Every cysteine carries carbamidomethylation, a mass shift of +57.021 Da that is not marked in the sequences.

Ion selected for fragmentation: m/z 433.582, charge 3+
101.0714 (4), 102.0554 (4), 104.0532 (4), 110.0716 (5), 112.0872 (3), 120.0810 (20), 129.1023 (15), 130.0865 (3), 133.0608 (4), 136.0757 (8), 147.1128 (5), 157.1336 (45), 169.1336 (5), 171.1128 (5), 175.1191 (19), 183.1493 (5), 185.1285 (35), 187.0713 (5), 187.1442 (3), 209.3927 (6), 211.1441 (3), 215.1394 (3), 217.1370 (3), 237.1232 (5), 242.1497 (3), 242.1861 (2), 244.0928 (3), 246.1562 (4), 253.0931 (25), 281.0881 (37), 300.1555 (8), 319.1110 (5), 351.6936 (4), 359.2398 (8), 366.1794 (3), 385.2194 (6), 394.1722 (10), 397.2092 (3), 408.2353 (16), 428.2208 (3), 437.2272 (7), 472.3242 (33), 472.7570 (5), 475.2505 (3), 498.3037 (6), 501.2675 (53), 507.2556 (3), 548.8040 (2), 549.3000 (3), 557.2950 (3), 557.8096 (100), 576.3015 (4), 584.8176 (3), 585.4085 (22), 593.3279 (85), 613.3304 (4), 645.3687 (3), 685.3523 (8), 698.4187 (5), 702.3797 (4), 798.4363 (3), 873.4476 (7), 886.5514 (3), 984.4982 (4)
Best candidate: IALGELGAGWRR, 0.50 or LALGELGAGWRR, 0.50
These differ only by I and L, which have the same mass.
Measured neutral mass: 1297.724 Da
Peak annotations for the first candidate:
y10 2+: 557.8096
y11 2+: 593.3279
y9 2+: 501.2675
a2: 157.1336
b2: 185.1285
y1: 175.1191
y7 2+: 408.2353
int(LGE): 300.1555
y6-NH3: 685.3523
int(LG): 171.1128
y8 2+: 472.7570
int(GE): 187.0713
imm(E): 102.0554
y9-NH3: 984.4982
y6 2+: 351.6936
y6: 702.3797
imm(R-NH3): 112.0872
y7-NH3: 798.4363
y11-NH3 2+: 584.8176
int(ALG): 242.1497
y4-NH3: 557.2950
y10-NH3 2+: 549.3000
y10-H2O 2+: 548.8040
Probable co-eluting peptide: RVEIFLKPIQG, 3+, precursor 433.93. Ions: b3 385.2194, b4 498.3037, b5 645.3687, b7 886.5514

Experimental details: Sample from Cupriavidus necator H16. Protease used: trypsin. Instrument: Q Exactive HF (fragmentation by HCD).